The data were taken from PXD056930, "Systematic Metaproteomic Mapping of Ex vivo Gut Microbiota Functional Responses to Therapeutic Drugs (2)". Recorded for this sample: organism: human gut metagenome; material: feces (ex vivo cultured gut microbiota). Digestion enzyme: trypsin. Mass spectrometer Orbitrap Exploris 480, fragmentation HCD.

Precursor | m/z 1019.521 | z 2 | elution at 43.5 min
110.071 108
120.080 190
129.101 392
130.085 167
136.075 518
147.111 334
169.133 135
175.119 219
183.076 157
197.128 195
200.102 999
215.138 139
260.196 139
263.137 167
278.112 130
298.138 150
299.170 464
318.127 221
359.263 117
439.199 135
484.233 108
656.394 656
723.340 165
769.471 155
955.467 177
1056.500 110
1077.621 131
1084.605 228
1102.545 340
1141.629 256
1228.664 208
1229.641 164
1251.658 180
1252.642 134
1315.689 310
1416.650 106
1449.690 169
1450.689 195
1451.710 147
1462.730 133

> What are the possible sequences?
1) AQVYNFSSGPAM(+15.99)LPAEVLK (confident, 99%)

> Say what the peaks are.
120.080 imm. F, 129.101 y1-H2O, 130.085 y1-NH3, 136.075 imm. Y, 147.111 y1, 183.076 b2-NH3, 200.102 b2, 260.196 y2, 263.137 internal VY, 278.112 internal YN, 298.138 internal PAE, 299.170 b3, 359.263 y3, 656.394 y6, 723.340 b6, 769.471 y7, 1077.621 y11-CH4SO, 1084.605 y10, 1141.629 y11, 1228.664 y12, 1315.689 y13, 1462.730 y14